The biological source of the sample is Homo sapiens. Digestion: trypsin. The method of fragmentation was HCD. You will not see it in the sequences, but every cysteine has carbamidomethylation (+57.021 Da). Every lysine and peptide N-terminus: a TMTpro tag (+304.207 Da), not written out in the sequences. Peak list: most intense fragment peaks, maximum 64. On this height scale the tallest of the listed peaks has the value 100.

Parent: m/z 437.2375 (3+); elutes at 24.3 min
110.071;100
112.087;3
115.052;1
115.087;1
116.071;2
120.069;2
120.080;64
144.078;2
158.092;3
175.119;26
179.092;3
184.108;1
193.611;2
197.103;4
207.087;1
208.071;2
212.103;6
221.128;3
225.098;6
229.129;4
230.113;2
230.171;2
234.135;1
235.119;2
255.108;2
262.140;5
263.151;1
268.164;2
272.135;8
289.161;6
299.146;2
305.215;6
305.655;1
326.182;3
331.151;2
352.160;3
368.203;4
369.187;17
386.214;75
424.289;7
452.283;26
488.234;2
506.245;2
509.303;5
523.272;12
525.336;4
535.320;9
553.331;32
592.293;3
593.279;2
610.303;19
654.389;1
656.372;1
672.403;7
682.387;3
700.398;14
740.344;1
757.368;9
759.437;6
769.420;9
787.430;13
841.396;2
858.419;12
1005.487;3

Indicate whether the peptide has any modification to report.
No modifications to list.

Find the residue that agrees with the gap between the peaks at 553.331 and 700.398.
A gap of 147.067 fits phenylalanine (F), residue mass 147.068.

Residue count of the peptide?
It has 8 residues.

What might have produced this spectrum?
FTFSHPNR - high, 99%

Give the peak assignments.
110.071 -> immonium H | 112.087 -> immonium R-NH3 | 120.080 -> immonium F | 158.092 -> y1-NH3 | 175.119 -> y1 | 184.108 -> int PN-CO | 193.611 -> y3 2+ | 197.103 -> int SH-CO | 207.087 -> int SH-H2O | 212.103 -> int PN | 225.098 -> int SH | 235.119 -> int HP | 262.140 -> y4 2+ | 272.135 -> y2-NH3 | 289.161 -> y2 | 305.215 -> intact tag | 305.655 -> y5 2+ | 368.203 -> y3-H2O | 369.187 -> y3-NH3 | 386.214 -> y3 | 424.289 -> a1 | 452.283 -> b1 | 506.245 -> y4-NH3 | 523.272 -> y4 | 525.336 -> a2 | 535.320 -> b2-H2O | 553.331 -> b2 | 592.293 -> y5-H2O | 593.279 -> y5-NH3 | 610.303 -> y5 | 672.403 -> a3 | 682.387 -> b3-H2O | 700.398 -> b3 | 740.344 -> y6-NH3 | 757.368 -> y6 | 759.437 -> a4 | 769.420 -> b4-H2O | 787.430 -> b4 | 841.396 -> y7-NH3 | 858.419 -> y7

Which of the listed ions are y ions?
y1, y2, y3, y4, y5, y6 and y7.